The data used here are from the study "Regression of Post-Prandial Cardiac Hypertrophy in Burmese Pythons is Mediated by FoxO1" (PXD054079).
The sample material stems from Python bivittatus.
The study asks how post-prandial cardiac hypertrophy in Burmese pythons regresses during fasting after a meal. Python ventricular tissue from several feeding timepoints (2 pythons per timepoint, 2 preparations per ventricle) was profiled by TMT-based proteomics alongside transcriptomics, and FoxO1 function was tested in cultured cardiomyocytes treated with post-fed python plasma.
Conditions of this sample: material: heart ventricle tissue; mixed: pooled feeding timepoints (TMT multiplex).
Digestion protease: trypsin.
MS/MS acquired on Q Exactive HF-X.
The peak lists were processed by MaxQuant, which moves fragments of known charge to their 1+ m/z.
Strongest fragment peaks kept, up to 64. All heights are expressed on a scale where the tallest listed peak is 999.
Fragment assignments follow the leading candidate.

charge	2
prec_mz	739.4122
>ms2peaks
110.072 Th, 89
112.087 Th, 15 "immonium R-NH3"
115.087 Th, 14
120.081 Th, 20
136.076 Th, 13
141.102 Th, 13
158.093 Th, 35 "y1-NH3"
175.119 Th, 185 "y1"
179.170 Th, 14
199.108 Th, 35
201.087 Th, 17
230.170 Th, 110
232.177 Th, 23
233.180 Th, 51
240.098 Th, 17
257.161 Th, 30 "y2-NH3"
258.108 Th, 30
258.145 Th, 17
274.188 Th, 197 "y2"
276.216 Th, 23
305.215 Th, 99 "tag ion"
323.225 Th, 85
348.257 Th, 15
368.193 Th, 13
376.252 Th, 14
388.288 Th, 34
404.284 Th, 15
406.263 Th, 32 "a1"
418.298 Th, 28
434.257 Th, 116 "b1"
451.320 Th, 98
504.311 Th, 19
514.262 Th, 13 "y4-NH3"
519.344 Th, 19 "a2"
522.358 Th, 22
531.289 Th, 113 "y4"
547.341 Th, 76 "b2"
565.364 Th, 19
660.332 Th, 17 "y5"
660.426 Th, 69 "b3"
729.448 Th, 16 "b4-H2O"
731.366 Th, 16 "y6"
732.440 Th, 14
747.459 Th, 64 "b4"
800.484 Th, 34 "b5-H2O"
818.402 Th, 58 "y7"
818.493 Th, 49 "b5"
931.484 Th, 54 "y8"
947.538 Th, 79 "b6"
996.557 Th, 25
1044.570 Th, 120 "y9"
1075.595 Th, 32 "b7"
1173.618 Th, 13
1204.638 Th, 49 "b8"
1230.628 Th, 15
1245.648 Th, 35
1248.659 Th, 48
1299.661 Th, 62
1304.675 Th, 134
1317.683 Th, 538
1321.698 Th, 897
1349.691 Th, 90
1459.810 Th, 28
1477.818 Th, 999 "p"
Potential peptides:
  [TMTpro]-ELLSAEQEVR | 99%
Monoisotopic mass: 1476.8109 Da | Intensity explained: 48% | Protein: FAST kinase domain-containing protein 4 (TBRG4, A0A9F2R0V3) | Protein positions: 159-168 | Taxon: Python bivittatus | Residues the ladder does not order: none